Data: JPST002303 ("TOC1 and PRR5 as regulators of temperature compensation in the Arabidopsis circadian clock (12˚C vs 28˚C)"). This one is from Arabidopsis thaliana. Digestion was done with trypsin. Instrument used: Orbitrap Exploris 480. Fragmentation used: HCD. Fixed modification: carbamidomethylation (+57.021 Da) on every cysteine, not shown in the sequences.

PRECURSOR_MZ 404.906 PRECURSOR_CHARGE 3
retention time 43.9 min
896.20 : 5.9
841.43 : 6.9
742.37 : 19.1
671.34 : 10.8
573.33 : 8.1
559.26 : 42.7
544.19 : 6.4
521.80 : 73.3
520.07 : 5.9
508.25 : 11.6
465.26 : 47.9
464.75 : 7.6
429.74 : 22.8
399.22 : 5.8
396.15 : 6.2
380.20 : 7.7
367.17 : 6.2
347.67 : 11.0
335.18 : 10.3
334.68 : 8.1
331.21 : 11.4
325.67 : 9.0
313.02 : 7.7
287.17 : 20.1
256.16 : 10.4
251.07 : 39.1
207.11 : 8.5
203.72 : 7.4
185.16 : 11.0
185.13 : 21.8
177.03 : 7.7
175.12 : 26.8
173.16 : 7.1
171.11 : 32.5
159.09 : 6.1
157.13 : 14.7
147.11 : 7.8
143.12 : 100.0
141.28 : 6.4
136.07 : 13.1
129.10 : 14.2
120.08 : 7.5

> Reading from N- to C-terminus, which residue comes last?
Arginine, written R.

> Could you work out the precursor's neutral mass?
Evaluating 3 × (m/z − 1.00728) gives 1211.696 Da.

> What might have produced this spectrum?
* AVLAVADLERR: 99%

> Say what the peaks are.
175.12 -> y1, 331.21 -> y2, 573.33 -> y4, 287.17 -> y4 2+, 380.20 -> y6 2+, 429.74 -> y7 2+, 465.26 -> y8 2+, 521.80 -> y9 2+, 171.11 -> b2, 671.34 -> y5-NH3, 742.37 -> y6-NH3, 143.12 -> a2, 157.13 -> int LA-CO, 185.13 -> int LA, 399.22 -> int VADL

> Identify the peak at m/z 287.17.
m/z: 287.17 | Ion: y4 2+ | Description: the last 4 residues (LERR), charge 2+

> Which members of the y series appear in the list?
y1, y2, y4, y6, y7, y8 and y9.